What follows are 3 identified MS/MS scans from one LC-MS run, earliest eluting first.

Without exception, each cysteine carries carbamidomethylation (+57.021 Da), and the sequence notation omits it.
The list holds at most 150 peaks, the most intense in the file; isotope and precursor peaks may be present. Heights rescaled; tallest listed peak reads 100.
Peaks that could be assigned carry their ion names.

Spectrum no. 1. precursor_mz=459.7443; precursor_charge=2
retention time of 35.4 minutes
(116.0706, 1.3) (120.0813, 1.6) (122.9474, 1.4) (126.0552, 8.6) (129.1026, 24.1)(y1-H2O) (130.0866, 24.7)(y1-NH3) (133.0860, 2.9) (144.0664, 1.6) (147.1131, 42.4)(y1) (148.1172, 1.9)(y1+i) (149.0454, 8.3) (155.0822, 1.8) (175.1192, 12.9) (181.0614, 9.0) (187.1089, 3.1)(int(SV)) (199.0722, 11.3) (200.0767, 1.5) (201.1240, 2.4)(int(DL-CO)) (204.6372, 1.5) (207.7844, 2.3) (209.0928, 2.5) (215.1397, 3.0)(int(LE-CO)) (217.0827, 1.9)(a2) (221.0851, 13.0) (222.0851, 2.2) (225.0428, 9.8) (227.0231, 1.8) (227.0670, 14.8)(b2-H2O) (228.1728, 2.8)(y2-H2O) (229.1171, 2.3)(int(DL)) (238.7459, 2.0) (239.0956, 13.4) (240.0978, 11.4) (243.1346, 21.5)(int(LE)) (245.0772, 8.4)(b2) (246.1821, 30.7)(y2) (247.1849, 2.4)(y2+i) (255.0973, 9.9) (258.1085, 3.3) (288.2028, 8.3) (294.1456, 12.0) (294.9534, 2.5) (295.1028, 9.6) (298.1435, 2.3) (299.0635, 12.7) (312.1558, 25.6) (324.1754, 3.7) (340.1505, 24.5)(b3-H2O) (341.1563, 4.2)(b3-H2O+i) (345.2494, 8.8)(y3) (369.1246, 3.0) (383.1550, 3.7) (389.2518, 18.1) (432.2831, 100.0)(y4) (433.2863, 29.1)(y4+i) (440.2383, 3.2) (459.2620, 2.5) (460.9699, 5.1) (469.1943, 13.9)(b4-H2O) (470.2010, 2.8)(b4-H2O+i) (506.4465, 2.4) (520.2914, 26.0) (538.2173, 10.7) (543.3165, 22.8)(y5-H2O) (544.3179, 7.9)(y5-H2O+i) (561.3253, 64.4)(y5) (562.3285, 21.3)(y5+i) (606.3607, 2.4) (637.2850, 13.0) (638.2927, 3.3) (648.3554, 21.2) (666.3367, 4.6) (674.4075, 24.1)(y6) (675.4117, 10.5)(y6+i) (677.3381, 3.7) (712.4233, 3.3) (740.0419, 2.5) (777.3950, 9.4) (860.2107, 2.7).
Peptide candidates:
1) EDLESVVK - 99%
Molecular formula: C39H67N9O16 | Organism: Homo sapiens | Precursor neutral mass: 917.474 Da

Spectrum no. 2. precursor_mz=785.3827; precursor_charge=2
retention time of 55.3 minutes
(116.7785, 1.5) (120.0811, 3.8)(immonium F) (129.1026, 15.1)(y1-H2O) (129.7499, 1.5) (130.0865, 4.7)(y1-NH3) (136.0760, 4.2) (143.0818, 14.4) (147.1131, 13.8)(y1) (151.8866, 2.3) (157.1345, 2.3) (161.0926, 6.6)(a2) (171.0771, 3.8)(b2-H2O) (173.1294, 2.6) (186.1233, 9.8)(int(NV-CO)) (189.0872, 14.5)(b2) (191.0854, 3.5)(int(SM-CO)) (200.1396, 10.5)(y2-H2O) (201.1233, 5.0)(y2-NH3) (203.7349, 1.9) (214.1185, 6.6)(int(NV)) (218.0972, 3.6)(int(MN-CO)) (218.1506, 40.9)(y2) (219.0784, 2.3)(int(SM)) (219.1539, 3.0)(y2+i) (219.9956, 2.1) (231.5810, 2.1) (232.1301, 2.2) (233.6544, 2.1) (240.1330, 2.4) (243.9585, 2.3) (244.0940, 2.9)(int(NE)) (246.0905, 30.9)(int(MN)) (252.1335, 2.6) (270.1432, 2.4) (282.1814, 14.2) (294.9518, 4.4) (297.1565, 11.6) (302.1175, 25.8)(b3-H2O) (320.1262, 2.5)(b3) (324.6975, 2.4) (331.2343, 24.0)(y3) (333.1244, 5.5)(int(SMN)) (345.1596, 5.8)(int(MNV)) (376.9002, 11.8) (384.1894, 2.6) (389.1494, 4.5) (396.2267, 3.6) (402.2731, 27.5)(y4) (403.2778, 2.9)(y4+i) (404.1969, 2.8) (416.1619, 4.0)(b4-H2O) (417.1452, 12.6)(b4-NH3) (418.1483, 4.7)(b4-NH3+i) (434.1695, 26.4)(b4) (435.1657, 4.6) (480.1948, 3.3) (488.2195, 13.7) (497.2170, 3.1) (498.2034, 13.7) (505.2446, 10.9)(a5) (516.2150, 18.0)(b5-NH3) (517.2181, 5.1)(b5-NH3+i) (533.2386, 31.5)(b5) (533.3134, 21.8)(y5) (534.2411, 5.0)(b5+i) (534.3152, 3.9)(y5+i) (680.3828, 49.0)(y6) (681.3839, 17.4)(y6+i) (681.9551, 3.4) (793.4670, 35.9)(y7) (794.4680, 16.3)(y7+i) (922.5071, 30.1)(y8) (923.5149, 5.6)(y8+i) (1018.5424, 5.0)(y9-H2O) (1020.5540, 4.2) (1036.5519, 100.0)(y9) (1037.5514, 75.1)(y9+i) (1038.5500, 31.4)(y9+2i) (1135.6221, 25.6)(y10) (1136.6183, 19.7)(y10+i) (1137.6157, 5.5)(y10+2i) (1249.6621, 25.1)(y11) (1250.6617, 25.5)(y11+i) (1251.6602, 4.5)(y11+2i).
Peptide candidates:
1) TSMNVNEIFMAIAK selected as M+1 - 90%
Molecular formula: C68H113N17O21S2 | Organism: Homo sapiens | Precursor neutral mass: 1568.751 Da (M+1 peak)

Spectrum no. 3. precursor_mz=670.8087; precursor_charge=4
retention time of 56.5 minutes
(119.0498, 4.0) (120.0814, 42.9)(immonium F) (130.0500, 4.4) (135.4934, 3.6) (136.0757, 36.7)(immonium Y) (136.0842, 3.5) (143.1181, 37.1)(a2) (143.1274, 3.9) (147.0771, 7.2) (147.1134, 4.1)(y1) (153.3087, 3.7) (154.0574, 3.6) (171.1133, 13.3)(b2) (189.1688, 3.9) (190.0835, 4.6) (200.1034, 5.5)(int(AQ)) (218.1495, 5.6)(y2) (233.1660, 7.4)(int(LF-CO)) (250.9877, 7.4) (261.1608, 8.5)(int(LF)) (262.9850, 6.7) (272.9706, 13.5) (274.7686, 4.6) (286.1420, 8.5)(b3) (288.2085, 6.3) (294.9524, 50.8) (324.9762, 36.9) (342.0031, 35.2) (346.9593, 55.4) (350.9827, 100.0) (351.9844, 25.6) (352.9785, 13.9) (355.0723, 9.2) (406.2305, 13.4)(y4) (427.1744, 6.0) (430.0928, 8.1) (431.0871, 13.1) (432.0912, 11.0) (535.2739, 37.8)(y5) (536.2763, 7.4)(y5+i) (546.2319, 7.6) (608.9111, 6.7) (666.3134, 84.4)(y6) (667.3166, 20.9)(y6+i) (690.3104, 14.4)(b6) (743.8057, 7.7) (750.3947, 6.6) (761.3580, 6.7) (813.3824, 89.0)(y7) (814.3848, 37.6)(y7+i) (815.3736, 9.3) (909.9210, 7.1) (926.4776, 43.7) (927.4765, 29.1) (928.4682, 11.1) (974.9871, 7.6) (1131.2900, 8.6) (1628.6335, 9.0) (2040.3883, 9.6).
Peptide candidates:
1) AVDFQEAQSYADDNSLLFMETSAK - 90%
Molecular formula: C116H174N28O43S | Organism: Homo sapiens | Precursor neutral mass: 2679.206 Da

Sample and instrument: The sample derives from Homo sapiens. The proteins underwent trypsin digestion. Acquired with HCD fragmentation.